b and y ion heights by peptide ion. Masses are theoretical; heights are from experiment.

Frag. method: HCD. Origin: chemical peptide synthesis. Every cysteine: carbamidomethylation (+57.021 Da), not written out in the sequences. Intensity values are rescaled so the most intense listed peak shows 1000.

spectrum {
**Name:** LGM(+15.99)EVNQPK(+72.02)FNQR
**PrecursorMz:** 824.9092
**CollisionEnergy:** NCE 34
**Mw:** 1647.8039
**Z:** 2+
MZ 171.113 INT 69 = b2
MZ 175.119 INT 225 = y1
MZ 303.178 INT 57 = y2
MZ 318.148 INT 121 = b3
MZ 417.220 INT 112 = y3
MZ 431.233 INT 42 = y6²⁺
MZ 447.191 INT 87 = b4
MZ 564.289 INT 114 = y4
MZ 764.405 INT 93 = y5
MZ 861.458 INT 1000 = y6
MZ 989.516 INT 180 = y7
MZ 1103.559 INT 503 = y8
MZ 1202.628 INT 145 = y9
MZ 1331.670 INT 117 = y10
}

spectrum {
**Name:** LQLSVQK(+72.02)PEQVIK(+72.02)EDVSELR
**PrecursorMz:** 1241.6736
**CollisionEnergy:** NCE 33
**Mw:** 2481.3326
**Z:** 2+
MZ 175.119 INT 112 = y1
MZ 242.150 INT 376 = b2
MZ 288.203 INT 117 = y2
MZ 355.234 INT 92 = b3
MZ 442.266 INT 109 = b4
MZ 504.278 INT 81 = y4
MZ 541.334 INT 43 = b5
MZ 603.346 INT 242 = y5
MZ 718.373 INT 125 = y6
MZ 847.416 INT 92 = y7
MZ 869.509 INT 40 = b7
MZ 1047.532 INT 187 = y8
MZ 1160.616 INT 182 = y9
MZ 1259.684 INT 88 = y10
MZ 1387.743 INT 78 = y11
MZ 1516.785 INT 40 = y12
MZ 1613.838 INT 1000 = y13
MZ 1813.954 INT 156 = y14
MZ 1942.013 INT 60 = y15
}

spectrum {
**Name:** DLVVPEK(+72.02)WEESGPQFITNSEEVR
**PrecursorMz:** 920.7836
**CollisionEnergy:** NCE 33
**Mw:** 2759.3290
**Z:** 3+
MZ 175.119 INT 138 = y1
MZ 229.118 INT 1000 = b2
MZ 274.187 INT 140 = y2
MZ 328.187 INT 854 = b3
MZ 403.230 INT 66 = y3
MZ 427.255 INT 106 = b4
MZ 532.273 INT 50 = y4
MZ 619.305 INT 117 = y5
MZ 660.333 INT 52 = y11²⁺
MZ 733.348 INT 229 = y6
MZ 834.395 INT 817 = y7
MZ 853.467 INT 19 = b7
MZ 947.479 INT 477 = y8
MZ 1039.546 INT 17 = b8
MZ 1071.523 INT 14 = b18²⁺
MZ 1094.548 INT 412 = y9
MZ 1167.548 INT 39 = y19²⁺
MZ 1179.560 INT 14 = b20²⁺
MZ 1222.606 INT 51 = y10
MZ 1297.631 INT 11 = b10
MZ 1319.659 INT 181 = y11
MZ 1376.680 INT 167 = y12
MZ 1463.713 INT 152 = y13
MZ 1592.755 INT 90 = y14
MZ 1721.798 INT 76 = y15
MZ 1907.877 INT 45 = y16
}

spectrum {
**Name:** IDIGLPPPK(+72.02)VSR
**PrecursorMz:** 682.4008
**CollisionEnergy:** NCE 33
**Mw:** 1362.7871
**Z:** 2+
MZ 175.119 INT 25 = y1
MZ 229.118 INT 80 = b2
MZ 262.151 INT 5 = y2
MZ 342.202 INT 21 = b3
MZ 361.219 INT 4 = y3
MZ 378.224 INT 121 = y6²⁺
MZ 399.224 INT 183 = b4
MZ 426.751 INT 220 = y7²⁺
MZ 483.293 INT 3 = y8²⁺
MZ 512.308 INT 25 = b5
MZ 561.336 INT 3 = y4
MZ 658.388 INT 56 = y5
MZ 755.441 INT 102 = y6
MZ 852.494 INT 1000 = y7
MZ 965.578 INT 20 = y8
MZ 1022.599 INT 79 = y9
}

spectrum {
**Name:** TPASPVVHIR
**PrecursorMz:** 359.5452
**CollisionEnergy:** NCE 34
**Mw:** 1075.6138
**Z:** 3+
MZ 175.119 INT 668 = y1
MZ 199.108 INT 68 = b2
MZ 213.135 INT 217 = y3²⁺
MZ 262.669 INT 80 = y4²⁺
MZ 270.145 INT 25 = b3
MZ 288.203 INT 282 = y2
MZ 312.203 INT 41 = y5²⁺
MZ 357.177 INT 43 = b4
MZ 360.729 INT 546 = y6²⁺
MZ 404.245 INT 72 = y7²⁺
MZ 425.262 INT 806 = y3
MZ 439.764 INT 9 = y8²⁺
MZ 524.330 INT 1000 = y4
MZ 553.298 INT 10 = b6
MZ 623.399 INT 468 = y5
MZ 720.452 INT 515 = y6
MZ 807.484 INT 172 = y7
MZ 878.521 INT 118 = y8
}

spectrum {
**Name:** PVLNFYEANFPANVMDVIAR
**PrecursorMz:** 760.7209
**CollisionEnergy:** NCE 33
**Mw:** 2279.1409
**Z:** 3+
MZ 175.119 INT 93 = y1
MZ 197.128 INT 92 = b2
MZ 246.156 INT 47 = y2
MZ 310.213 INT 68 = b3
MZ 359.240 INT 58 = y3
MZ 424.255 INT 100 = b4
MZ 458.309 INT 259 = y4
MZ 543.292 INT 162 = y10²⁺
MZ 571.324 INT 156 = b5
MZ 573.336 INT 182 = y5
MZ 616.826 INT 47 = y11²⁺
MZ 704.376 INT 554 = y6
MZ 734.387 INT 93 = b6
MZ 803.444 INT 186 = y7
MZ 863.430 INT 164 = b7
MZ 917.487 INT 396 = y8
MZ 934.467 INT 127 = b8
MZ 988.524 INT 332 = y9
MZ 1048.510 INT 167 = b9
MZ 1085.577 INT 1000 = y10
MZ 1195.578 INT 112 = b10
MZ 1232.646 INT 58 = y11
MZ 1346.688 INT 25 = y12
MZ 1417.726 INT 14 = y13
}

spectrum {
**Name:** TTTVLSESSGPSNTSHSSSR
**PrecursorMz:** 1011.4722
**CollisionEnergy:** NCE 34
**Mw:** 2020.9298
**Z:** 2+
MZ 175.119 INT 108 = y1
MZ 203.103 INT 128 = b2
MZ 304.150 INT 237 = b3
MZ 403.219 INT 181 = b4
MZ 436.215 INT 307 = y4
MZ 573.274 INT 112 = y5
MZ 660.306 INT 146 = y6
MZ 761.354 INT 177 = y7
MZ 1059.481 INT 600 = y10
MZ 1116.503 INT 746 = y11
MZ 1203.535 INT 499 = y12
MZ 1290.567 INT 769 = y13
MZ 1419.609 INT 447 = y14
MZ 1506.641 INT 1000 = y15
MZ 1619.726 INT 368 = y16
}

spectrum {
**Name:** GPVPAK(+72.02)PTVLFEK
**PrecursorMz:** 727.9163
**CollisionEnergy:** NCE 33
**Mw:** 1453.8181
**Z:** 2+
MZ 147.113 INT 127 = y1
MZ 155.081 INT 908 = b2
MZ 254.150 INT 155 = b3
MZ 276.155 INT 75 = y2
MZ 351.203 INT 35 = b4
MZ 422.240 INT 18 = b5
MZ 423.224 INT 135 = y3
MZ 517.300 INT 88 = y8²⁺
MZ 536.308 INT 112 = y4
MZ 552.819 INT 12 = y9²⁺
MZ 601.345 INT 644 = y10²⁺
MZ 622.356 INT 43 = b6
MZ 635.376 INT 55 = y5
MZ 650.879 INT 11 = y11²⁺
MZ 736.424 INT 40 = y6
MZ 820.456 INT 9 = b8
MZ 833.477 INT 1000 = y7
MZ 919.525 INT 13 = b9
MZ 1033.593 INT 223 = y8
MZ 1104.630 INT 179 = y9
MZ 1201.683 INT 722 = y10
MZ 1300.751 INT 32 = y11
}

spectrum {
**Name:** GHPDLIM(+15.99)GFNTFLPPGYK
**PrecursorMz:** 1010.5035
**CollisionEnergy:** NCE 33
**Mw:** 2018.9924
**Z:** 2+
MZ 147.113 INT 100 = y1
MZ 195.088 INT 431 = b2
MZ 407.167 INT 82 = b4
MZ 464.250 INT 266 = y4
MZ 520.251 INT 50 = b5
MZ 561.303 INT 1000 = y5
MZ 633.336 INT 94 = b6
MZ 674.387 INT 56 = y6
}

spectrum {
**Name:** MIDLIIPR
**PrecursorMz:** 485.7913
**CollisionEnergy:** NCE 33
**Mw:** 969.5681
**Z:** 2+
MZ 175.119 INT 55 = y1
MZ 245.132 INT 109 = b2
MZ 272.172 INT 149 = y2
MZ 360.159 INT 182 = b3
MZ 385.256 INT 163 = y3
MZ 473.243 INT 19 = b4
MZ 498.340 INT 261 = y4
MZ 611.424 INT 345 = y5
MZ 726.451 INT 1000 = y6
MZ 839.535 INT 141 = y7
}

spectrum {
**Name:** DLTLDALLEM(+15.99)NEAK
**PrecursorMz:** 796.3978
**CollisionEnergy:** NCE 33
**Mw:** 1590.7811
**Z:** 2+
MZ 147.113 INT 418 = y1
MZ 218.150 INT 256 = y2
MZ 229.118 INT 1000 = b2
MZ 330.166 INT 624 = b3
MZ 608.271 INT 150 = y5
MZ 629.314 INT 109 = b6
MZ 737.313 INT 326 = y6
MZ 850.398 INT 448 = y7
MZ 963.482 INT 248 = y8
MZ 1034.519 INT 170 = y9
MZ 1149.546 INT 525 = y10
MZ 1262.630 INT 197 = y11
}

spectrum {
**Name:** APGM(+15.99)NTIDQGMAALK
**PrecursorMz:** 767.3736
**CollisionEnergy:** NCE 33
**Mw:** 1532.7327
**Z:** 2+
MZ 147.113 INT 926 = y1
MZ 169.097 INT 363 = b2
MZ 226.119 INT 396 = b3
MZ 260.197 INT 633 = y2
MZ 331.234 INT 499 = y3
MZ 373.154 INT 304 = b4
MZ 402.271 INT 492 = y4
MZ 487.197 INT 75 = b5
MZ 533.312 INT 147 = y5
MZ 588.245 INT 62 = b6
MZ 590.333 INT 429 = y6
MZ 654.818 INT 65 = y12²⁺
MZ 683.329 INT 53 = y13²⁺
MZ 718.392 INT 468 = y7
MZ 731.855 INT 532 = y14²⁺
MZ 816.356 INT 132 = b8
MZ 833.419 INT 1000 = y8
MZ 946.503 INT 568 = y9
MZ 1001.436 INT 492 = b10
MZ 1047.550 INT 465 = y10
MZ 1132.476 INT 162 = b11
MZ 1161.593 INT 516 = y11
MZ 1203.513 INT 104 = b12
MZ 1274.550 INT 89 = b13
MZ 1365.650 INT 271 = y13
}

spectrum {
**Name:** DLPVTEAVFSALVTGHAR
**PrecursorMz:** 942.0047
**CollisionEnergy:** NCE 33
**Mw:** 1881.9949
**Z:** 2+
MZ 175.119 INT 59 = y1
MZ 229.118 INT 91 = b2
MZ 246.156 INT 39 = y2
MZ 326.171 INT 205 = b3
MZ 383.215 INT 31 = y3
MZ 425.239 INT 57 = b4
MZ 440.236 INT 108 = y4
MZ 456.257 INT 2 = y9²⁺
MZ 526.287 INT 35 = b5
MZ 529.791 INT 4 = y10²⁺
MZ 541.284 INT 196 = y5
MZ 579.325 INT 37 = y11²⁺
MZ 614.844 INT 6 = y12²⁺
MZ 640.353 INT 167 = y6
MZ 655.330 INT 26 = b6
MZ 679.365 INT 5 = y13²⁺
MZ 726.367 INT 100 = b7
MZ 729.889 INT 21 = y14²⁺
MZ 753.437 INT 175 = y7
MZ 779.423 INT 5 = y15²⁺
MZ 819.430 INT 38 = b16²⁺
MZ 824.474 INT 240 = y8
MZ 827.949 INT 64 = y16²⁺
MZ 911.506 INT 540 = y9
MZ 972.504 INT 18 = b9
MZ 1058.574 INT 1000 = y10
MZ 1130.573 INT 5 = b11
MZ 1157.643 INT 483 = y11
MZ 1228.680 INT 438 = y12
MZ 1243.657 INT 3 = b12
MZ 1357.722 INT 267 = y13
MZ 1458.770 INT 379 = y14
MZ 1557.838 INT 63 = y15
MZ 1637.853 INT 3 = b16
MZ 1654.891 INT 49 = y16
}